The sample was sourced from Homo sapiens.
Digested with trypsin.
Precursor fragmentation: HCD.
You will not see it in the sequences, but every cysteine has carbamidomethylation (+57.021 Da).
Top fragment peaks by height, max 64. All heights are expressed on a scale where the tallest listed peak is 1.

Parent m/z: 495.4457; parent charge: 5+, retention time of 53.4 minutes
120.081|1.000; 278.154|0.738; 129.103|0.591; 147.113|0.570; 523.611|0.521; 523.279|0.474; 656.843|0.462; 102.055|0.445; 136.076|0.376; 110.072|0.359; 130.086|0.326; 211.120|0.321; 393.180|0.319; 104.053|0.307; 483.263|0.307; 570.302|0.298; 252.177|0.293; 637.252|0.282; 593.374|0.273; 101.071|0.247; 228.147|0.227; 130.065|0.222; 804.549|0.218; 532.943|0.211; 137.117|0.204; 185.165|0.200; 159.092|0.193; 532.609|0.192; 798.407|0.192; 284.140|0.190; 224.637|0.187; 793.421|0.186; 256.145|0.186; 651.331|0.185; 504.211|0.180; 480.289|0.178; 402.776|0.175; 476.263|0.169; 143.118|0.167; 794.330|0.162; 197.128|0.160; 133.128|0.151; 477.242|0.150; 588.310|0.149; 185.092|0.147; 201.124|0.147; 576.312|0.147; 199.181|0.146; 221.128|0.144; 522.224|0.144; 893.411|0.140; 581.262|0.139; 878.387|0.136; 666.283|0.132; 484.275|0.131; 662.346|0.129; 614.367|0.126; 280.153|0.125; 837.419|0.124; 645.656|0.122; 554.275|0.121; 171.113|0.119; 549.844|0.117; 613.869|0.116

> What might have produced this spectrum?
ARFTTEEALRHPWLQDEDMK - firm

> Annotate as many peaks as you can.
* 147.113 = y1 +K
* 278.154 = y2 +M
* 393.180 = y3 +D
* 522.224 = y4 +E
* 637.252 = y5 +D
* 878.387 = y7 +LQ
* 581.262 = y9 2+ +PW
* 228.147 = b2 +AR
* 476.263 = b4 +FT
* 588.310 = b10 2+
* 656.843 = b11 2+ +H
* 798.407 = b13 2+ +PW
* 532.609 = b13 3+
* 570.302 = b14 3+ +L
* 651.331 = b16 3+ +QD
* 129.103 = y1-H2O
* 130.086 = y1-NH3
* 504.211 = y4-H2O
* 211.120 = b2-NH3
* 280.153 = b5-H2O 2+
* 256.145 = internal-PW-CO
* 284.140 = internal-PW
* 101.071 = Imm-Q
* 102.055 = Imm-E
* 104.053 = Imm-M
* 110.072 = Imm-H
* 120.081 = Imm-F
* 159.092 = Imm-W
* 532.943 = b13 3+ iso1

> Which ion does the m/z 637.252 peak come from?
m/z 637.252 = y5; the last 5 residues (DEDMK), charge 1+.

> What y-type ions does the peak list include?
y1, y2, y3, y4, y5, y7 and y9.

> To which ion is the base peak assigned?
That's Imm-F at m/z 120.081, in other words the immonium ion of phenylalanine.

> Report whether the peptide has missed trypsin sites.
Count: 2. Location: after R2 and R10.